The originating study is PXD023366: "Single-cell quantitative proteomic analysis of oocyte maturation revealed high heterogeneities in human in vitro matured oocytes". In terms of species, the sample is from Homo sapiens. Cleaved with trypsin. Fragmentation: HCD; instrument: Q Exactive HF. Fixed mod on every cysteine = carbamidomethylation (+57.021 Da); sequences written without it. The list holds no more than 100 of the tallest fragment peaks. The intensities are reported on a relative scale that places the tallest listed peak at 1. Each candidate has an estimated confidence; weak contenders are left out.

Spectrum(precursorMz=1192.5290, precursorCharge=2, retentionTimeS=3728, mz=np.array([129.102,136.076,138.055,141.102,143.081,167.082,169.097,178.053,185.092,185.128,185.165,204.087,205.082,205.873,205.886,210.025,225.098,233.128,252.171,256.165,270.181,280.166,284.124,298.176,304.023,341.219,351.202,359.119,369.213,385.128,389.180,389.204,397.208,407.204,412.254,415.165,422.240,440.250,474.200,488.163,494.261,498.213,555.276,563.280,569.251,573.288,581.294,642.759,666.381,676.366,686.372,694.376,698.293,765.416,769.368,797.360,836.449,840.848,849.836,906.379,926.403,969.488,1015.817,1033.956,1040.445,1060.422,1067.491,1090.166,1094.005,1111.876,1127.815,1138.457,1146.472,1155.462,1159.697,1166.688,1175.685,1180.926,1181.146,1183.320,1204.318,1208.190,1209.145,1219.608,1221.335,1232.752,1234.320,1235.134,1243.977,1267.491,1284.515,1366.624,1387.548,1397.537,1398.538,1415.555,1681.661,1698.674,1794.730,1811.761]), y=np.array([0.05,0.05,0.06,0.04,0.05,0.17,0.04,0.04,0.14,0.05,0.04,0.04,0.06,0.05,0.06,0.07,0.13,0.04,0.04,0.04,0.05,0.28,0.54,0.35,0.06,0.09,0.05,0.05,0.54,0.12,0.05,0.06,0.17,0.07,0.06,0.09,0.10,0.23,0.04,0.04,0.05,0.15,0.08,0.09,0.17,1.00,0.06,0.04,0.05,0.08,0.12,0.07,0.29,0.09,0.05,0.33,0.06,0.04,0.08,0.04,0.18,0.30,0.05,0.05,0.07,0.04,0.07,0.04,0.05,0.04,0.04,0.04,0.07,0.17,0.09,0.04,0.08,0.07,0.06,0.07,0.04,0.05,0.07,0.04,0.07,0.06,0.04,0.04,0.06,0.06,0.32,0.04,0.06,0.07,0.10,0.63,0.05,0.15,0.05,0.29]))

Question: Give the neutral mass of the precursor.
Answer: Computed: 2383.043 Da. Method: (m/z − 1.00728) × 2.

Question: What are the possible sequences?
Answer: SHCIAEVENDEMPADLPSLAAD
Chance of being right: 99%

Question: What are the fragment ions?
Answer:
141.102  int(PA-CO)
143.081  int(AA)
167.082  int(PS-H2O)
169.097  int(PA)
185.092  int(PS)
185.128  int(IA)
205.082  y(2)
225.098  b(2)
256.165  int(LAA)
280.166  int(LPS-H2O)
284.124  int(PAD)
298.176  int(LPS)
359.119  int(END)
369.213  int(PSLA)
385.128  b(3)
389.204  y(4)
397.208  int(PADL)
415.165  int(MPAD)
440.250  int(PSLAA)
474.200  int(CIAE)
488.163  int(ENDE)
494.261  int(PADLP)
498.213  b(4)
555.276  y(6)-H2O
569.251  b(5)
573.288  y(6)
581.294  int(PADLPS)
642.759  b(11)²⁺
686.372  y(7)
698.293  b(6)
769.368  a(7)
797.360  b(7)
849.836  b(15)²⁺
906.379  b(16)²⁺
926.403  b(8)
969.488  y(10)
1040.445  b(9)
1155.462  b(10)
1267.491  b(11)-NH3
1284.515  b(11)
1397.537  b(12)-H2O
1398.538  b(12)-NH3
1415.555  b(12)
1698.674  b(15)
1794.730  b(16)-NH3
1811.761  b(16)